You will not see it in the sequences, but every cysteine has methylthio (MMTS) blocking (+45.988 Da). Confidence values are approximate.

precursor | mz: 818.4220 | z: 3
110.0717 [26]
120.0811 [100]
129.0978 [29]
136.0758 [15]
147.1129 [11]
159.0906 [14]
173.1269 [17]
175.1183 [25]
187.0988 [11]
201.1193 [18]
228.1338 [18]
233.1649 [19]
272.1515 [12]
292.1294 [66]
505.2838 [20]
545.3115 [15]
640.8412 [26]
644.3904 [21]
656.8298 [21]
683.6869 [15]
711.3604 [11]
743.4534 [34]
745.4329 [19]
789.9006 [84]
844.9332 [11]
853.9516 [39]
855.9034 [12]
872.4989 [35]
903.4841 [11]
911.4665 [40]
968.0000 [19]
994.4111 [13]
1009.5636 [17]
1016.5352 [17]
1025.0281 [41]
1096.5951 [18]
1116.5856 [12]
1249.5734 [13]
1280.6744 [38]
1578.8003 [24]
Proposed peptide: SGFINLDKPSNPSSHEVVAWIR, near certain
Modified residues: none; Elemental formula: C110H169N31O33; Monoisotopic mass: 2452.2499 Da; Bond coverage: 14 of 21; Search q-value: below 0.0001; Source protein: H/ACA ribonucleoprotein complex subunit DKC1 (DKC1, Q5ZJH9); Location: 87-108; Protein's organism: Gallus gallus; Observed mass: 2452.244 Da; Order taken from the database: S1-F3, P9-N11, P12-S13, A19-I21
Interpreted peaks: 175.1183 y1; 545.3115 y4; 644.3904 y5; 743.4534 y6; 872.4989 y7; 1009.5636 y8; 505.2838 y8++; 1096.5951 y9; 1280.6744 y11; 640.8412 y11++; 1578.8003 y14; 789.9006 y14++; 853.9516 y15++; 911.4665 y16++; 968.0000 y17++; 1025.0281 y18++; 292.1294 b3; 855.9034 b16++; 844.9332 y15-H2O++; 1016.5352 y18-NH3++; 228.1338 int IN; 110.0717 immonium H; 120.0811 immonium F; 159.0906 immonium W

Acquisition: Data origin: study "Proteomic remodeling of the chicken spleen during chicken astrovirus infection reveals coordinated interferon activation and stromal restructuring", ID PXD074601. Source organism: Gallus gallus. Sample details: strain: specific-pathogen-free White Leghorn; material: spleen; time: 4 days post-infection. The protease used was trypsin. Tandem mass spectra were obtained on Q Exactive.